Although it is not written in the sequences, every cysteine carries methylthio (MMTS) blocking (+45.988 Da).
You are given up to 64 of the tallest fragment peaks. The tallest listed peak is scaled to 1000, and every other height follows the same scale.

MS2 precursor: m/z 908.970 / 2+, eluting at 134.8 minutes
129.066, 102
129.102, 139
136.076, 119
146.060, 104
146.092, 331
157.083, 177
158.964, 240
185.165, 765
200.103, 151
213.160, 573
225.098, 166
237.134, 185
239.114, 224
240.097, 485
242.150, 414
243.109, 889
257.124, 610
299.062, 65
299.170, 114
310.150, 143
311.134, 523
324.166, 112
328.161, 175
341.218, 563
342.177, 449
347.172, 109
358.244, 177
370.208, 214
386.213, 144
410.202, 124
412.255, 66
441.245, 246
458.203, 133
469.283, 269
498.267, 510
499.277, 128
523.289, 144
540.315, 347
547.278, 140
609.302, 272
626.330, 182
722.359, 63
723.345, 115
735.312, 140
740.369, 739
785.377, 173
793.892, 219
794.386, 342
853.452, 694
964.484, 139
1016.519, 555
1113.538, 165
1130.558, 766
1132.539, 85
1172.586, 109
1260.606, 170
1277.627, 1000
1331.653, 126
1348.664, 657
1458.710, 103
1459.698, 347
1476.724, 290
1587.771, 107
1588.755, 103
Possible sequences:
1) VLQQAFNYLNQGVVHS (prob. 99%)
Intensity explained: 74%
Bonds covered: 13 of 15
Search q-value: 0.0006
Organism: Homo sapiens
Observed mass: 1815.925 Da
Residues whose order the peaks leave open: V1-L2, H15-S16
Assigned peaks:
136.076 imm Y
185.165 a2
200.103 internal-QA
213.160 b2
225.098 y2-H2O
237.134 internal-VH
242.150 internal-LQ
243.109 y2
257.124 internal-QQ
324.166 y3-H2O
328.161 internal-QQA
341.218 b3
342.177 y3
347.172 internal-QAF
370.208 internal-LQQ
441.245 y4
498.267 y5
523.289 b5-NH3
540.315 b5
609.302 y6-NH3
626.330 y6
722.359 y7-H2O
723.345 y7-NH3
740.369 y7
793.892 y14-H2O^2
794.386 y14-NH3^2
853.452 y8
964.484 b8
1016.519 y9
1113.538 y10-NH3
1130.558 y10
1260.606 y11-NH3
1277.627 y11
1348.664 y12
1459.698 y13-NH3
1476.724 y13

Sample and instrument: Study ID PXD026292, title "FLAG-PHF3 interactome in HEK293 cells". Sample species: Homo sapiens. The study identifies PHF3 as a reader of the phosphorylated RNA polymerase II C-terminal domain and a regulator of transcription and mRNA stability. This dataset maps the PHF3 interactome: FLAG-tagged PHF3 was transiently expressed in HEK293T cells and immunoprecipitated with anti-FLAG beads, with empty-vector immunoprecipitations as controls, across several independent experiments. Conditions of this sample: strain: HEK293T; material: cells (anti-FLAG immunoprecipitate); time: 48 h after transfection. Digestion of the proteins employed trypsin. Tandem mass spectra were obtained on Q Exactive by means of HCD fragmentation.